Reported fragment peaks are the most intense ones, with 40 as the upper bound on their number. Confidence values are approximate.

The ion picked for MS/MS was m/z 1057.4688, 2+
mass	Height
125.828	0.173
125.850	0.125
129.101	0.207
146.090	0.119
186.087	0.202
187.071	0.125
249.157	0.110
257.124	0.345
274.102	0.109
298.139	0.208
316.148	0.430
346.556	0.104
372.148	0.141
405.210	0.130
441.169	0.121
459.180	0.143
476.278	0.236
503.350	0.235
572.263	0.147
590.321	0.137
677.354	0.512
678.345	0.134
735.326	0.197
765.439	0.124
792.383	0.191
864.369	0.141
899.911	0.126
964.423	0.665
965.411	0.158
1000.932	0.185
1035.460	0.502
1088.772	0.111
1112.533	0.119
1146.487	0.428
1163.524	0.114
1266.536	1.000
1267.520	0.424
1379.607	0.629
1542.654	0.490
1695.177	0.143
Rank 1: LSDAGQYLCQAGDDSNSNKK, probability 99%
Modified residues: none | Chemical formula: C85H136N26O35S | Calculated monoisotopic mass: 2112.9382 Da | Intensity explained: 76% | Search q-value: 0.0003 | Organism: Homo sapiens
Peak labels:
* 129.10 = y1-H2O
* 186.09 = internal GQ
* 187.07 = internal DA
* 257.12 = internal AGQ
* 274.10 = internal SDA
* 298.14 = b3-H2O
* 316.15 = b3
* 372.15 = internal DAGQ
* 405.21 = internal QYL
* 476.28 = y4
* 572.26 = b6
* 590.32 = y5
* 677.35 = y6
* 735.33 = b7
* 792.38 = y7
* 864.37 = y16++
* 899.91 = y17++
* 964.42 = y9
* 1000.93 = y19++
* 1035.46 = y10
* 1146.49 = y11-NH3
* 1163.52 = y11
* 1266.54 = y12
* 1379.61 = y13
* 1542.65 = y14

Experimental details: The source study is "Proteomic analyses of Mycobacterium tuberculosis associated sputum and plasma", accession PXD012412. Species listed for the study: Mycobacterium tuberculosis and Homo sapiens. Enzyme used for proteolysis: trypsin. Instrument: Q Exactive, HCD.